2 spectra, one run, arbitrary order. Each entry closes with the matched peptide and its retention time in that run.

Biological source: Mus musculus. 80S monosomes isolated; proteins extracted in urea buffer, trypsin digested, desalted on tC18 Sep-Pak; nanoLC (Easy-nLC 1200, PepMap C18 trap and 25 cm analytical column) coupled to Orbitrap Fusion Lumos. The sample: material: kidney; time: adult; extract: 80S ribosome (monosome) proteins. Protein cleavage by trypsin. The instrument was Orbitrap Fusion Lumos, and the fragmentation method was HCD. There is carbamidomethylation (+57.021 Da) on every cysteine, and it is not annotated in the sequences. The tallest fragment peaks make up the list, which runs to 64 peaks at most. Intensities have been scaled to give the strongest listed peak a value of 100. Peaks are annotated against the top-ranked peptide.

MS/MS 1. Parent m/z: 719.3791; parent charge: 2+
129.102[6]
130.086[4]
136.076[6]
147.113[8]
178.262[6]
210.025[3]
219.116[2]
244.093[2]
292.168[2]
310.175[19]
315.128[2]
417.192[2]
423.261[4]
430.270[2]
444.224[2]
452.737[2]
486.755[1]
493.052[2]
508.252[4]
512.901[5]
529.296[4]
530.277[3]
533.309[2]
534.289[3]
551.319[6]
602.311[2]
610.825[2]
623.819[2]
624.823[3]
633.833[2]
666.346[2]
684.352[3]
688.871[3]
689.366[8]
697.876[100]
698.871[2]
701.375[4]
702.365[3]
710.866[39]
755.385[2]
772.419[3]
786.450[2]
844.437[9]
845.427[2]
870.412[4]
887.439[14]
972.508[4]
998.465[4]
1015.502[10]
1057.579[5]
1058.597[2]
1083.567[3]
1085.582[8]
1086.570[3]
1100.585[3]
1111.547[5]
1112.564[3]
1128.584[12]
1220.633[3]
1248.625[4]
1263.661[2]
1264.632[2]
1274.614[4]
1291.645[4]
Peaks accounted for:
y1: 147.113
y2: 310.175
y3: 423.261
y4: 551.319
y5: 666.346
b3: 417.192
b4: 530.277
b5: 701.375
b6: 772.419
b7: 887.439
b7^2: 444.224
b8: 1015.502
b8^2: 508.252
b9: 1128.584
b10: 1291.645
y1-18: 129.102
y1-17: 130.086
y2-18: 292.168
y4-18: 533.309
y4-17: 534.289
y10-17: 1264.632
b5-17: 684.352
b6-17: 755.385
b7-17: 870.412
b8-17: 998.465
b9-17: 1111.547
b10-17: 1274.614
a9: 1100.585
p-17^2: 710.866
internal DQ: 244.093
internal ADQ: 315.128
immonium Y: 136.076
Plausible peptides:
1. RMELK[+43.0058]ADQLYK | 90%
RT: 41.9 min

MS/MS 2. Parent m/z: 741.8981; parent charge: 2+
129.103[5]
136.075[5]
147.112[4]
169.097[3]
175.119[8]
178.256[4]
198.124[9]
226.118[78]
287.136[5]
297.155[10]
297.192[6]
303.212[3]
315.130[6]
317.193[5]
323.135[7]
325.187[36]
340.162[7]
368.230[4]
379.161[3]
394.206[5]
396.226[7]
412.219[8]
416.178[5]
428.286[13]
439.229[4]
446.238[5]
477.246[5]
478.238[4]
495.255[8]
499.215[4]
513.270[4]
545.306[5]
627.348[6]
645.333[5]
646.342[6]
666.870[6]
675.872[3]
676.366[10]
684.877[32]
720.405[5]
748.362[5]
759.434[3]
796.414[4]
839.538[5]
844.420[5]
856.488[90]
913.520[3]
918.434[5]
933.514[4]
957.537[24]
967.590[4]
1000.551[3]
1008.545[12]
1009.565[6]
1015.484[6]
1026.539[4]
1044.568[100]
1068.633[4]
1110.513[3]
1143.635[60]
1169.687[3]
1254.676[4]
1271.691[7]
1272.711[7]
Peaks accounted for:
y1: 175.119
y3: 317.193
y4: 446.238
y5: 545.306
y7: 759.434
y8: 856.488
y9: 957.537
y10: 1044.568
y11: 1143.635
y12: 1271.691
y13^2: 684.877
b3: 340.162
b4: 439.229
y12-17: 1254.676
y12-18^2: 627.348
y13-18^2: 675.872
y13-17^2: 676.366
b3-17: 323.135
internal PQ-28: 198.124
internal PQ: 226.118
internal PQV: 325.187
internal PQVS: 412.219
internal PQVST: 513.270
Plausible peptides:
1. [+43.0058]-APQVSTPTLVEAAR | 85%
RT: 62.0 min